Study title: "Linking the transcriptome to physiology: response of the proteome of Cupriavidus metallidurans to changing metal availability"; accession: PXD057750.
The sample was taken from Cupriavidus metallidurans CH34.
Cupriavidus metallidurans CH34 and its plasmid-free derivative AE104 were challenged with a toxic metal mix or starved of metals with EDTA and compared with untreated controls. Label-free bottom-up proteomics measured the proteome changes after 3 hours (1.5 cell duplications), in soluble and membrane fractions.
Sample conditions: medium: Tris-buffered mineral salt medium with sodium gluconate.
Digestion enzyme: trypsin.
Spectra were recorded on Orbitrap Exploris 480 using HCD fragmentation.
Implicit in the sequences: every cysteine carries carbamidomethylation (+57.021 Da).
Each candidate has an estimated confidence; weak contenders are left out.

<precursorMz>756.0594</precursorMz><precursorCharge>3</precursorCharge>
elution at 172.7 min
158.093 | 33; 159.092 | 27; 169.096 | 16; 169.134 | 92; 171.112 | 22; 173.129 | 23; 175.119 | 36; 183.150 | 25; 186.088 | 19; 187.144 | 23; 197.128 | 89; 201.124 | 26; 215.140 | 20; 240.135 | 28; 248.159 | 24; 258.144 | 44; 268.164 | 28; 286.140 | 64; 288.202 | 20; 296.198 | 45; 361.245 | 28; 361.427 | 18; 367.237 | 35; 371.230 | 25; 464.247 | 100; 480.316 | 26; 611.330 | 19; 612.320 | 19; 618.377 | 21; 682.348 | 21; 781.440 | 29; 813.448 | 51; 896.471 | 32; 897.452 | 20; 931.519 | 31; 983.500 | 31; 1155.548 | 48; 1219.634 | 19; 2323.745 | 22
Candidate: IPVAVFEGINAGDSDYSAVITK
Reliability: 90%
Alternative assignments: -
Mods: none | Chemical formula: C102H160N24O34 | Monoisotopic mass: 2265.1529 Da | Mass error: +1.5 ppm | Matched intensity: 34% | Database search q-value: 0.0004 | From protein: Leucine/isoleucine/valine transporter subunit, periplasmic-binding component of ABC superfamily (livK1, Q1LKG9) | Order taken from the database: I1-V5, F6-G8, I9-A11, G12-D13, S17-V19, T21-K22
Assigned peaks:
* 183.15 = a_2
* 240.14 = SAV-H2O internal
* 248.16 = y_2
* 258.14 = SAV internal
* 268.16 = PVA internal
* 361.25 = y_3
* 371.23 = SAVI internal
* 480.32 = b_5
* 618.38 = y_6
* 781.44 = y_7
* 813.45 = b_8
* 896.47 = y_8
* 983.50 = y_9
* 1155.55 = y_11